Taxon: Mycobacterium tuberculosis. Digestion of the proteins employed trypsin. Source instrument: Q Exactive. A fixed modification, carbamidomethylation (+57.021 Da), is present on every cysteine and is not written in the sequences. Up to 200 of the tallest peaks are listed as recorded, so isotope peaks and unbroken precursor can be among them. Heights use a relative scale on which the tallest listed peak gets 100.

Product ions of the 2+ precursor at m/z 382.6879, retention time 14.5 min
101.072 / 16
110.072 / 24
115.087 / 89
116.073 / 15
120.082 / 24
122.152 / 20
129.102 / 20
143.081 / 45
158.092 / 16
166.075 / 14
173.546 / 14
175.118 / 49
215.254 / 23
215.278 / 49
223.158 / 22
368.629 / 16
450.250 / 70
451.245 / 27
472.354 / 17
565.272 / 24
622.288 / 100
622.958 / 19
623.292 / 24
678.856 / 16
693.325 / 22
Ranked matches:
1) AAGDGFAR	99%
Mass error: -0.1 ppm
Intensity explained: 60%
Backbone bonds with an ion: 5 of 7
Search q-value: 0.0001
Protein's organism: Mycobacterium tuberculosis
Order not fixed by the main ion series: G5-A7
Peak annotations: 175.118 is y1 +R, 450.250 is y4 +GFA, 565.272 is y5 +D, 622.288 is y6 +G, 693.325 is y7 +A, 143.081 is b2 +AA, 158.092 is y1-NH3, 115.087 is a2, 120.082 is imm. F, 623.292 is y6 iso1